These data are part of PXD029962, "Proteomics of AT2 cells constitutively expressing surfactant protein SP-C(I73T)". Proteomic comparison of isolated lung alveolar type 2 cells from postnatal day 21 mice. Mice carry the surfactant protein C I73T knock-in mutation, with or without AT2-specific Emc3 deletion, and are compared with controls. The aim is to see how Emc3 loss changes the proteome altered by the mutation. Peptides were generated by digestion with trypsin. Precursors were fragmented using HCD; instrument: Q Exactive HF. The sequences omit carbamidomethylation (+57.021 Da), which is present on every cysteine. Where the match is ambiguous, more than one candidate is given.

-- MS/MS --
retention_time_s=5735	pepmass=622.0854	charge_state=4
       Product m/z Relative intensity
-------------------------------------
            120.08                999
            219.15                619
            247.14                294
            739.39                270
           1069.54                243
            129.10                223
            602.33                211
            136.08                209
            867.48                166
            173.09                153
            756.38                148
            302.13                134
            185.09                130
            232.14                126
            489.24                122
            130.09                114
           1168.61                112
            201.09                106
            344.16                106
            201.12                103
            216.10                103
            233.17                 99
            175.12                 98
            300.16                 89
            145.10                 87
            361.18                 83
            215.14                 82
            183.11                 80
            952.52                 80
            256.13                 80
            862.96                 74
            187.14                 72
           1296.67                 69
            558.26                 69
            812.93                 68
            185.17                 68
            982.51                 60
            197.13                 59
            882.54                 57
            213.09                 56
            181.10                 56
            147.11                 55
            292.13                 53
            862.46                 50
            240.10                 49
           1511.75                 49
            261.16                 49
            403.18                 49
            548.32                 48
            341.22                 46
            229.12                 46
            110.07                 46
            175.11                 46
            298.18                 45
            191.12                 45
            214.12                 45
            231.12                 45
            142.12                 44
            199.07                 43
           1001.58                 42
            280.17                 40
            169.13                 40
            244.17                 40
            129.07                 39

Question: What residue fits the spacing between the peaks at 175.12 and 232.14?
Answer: The residue matching the gap of 57.02 is glycine (G), residue mass 57.02.

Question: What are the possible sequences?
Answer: VFLTTAEVISQQVSDKHLQEGR (prob. 99%)

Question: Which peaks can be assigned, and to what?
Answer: Imm-F 120.08, a2 219.15, b2 247.14, y6 739.39, y9 1069.54, y5 602.33, y7 867.48, internal TA 173.09, y13++ 756.38, internal TAE 302.13, y2 232.14, y4 489.24, y10 1168.61, internal AE 201.09, y3-NH3 344.16, internal IS 201.12, internal SQ 216.10, internal FL-CO 233.17, y1 175.12, internal AEV 300.16, internal TA-CO 145.10, y3 361.18, internal LT 215.14, internal IS-H2O 183.11, y15++ isotope 862.96, internal LT-CO 187.14, y11 1296.67, y14++ 812.93, y8 982.51, internal LT-H2O 197.13, y3++ 181.10, y15++ 862.46, y13 1511.75, internal FL 261.16, internal TTAE 403.18, internal EV 229.12, Imm-H 110.07

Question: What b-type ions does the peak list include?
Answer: b2.